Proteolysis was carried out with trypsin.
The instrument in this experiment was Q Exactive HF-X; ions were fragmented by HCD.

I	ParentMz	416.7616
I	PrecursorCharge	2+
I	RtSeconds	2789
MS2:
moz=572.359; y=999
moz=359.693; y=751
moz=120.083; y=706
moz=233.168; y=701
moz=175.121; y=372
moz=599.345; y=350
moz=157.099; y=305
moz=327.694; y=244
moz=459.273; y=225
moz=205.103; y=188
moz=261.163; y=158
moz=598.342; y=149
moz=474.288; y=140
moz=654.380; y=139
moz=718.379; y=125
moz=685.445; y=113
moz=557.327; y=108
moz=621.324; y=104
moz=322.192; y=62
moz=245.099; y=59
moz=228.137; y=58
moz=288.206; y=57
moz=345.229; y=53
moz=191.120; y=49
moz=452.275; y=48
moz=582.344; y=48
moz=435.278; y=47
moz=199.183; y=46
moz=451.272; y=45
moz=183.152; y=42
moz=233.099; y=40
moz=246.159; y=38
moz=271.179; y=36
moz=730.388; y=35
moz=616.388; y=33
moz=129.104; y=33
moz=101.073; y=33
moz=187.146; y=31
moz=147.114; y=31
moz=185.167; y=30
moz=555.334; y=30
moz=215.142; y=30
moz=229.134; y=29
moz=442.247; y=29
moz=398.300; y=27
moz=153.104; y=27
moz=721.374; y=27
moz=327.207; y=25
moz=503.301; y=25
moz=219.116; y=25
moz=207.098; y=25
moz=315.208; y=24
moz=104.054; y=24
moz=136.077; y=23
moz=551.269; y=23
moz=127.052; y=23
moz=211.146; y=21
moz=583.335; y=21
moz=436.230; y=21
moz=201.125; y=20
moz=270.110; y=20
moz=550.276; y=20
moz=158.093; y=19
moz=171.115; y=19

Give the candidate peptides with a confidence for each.
FILNVAR
Confidence in the match: secure, 99%

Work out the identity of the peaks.
175.121 is y1 | 246.159 is y2 | 345.229 is y3 | 459.273 is y4 | 572.359 is y5 | 685.445 is y6 | 261.163 is b2 | 158.093 is y1-NH3 | 229.134 is y2-NH3 | 442.247 is y4-NH3 | 555.334 is y5-NH3 | 233.168 is a2 | 171.115 is internal-VA | 228.137 is internal-LN | 327.207 is internal-LNV | 120.083 is imm(F)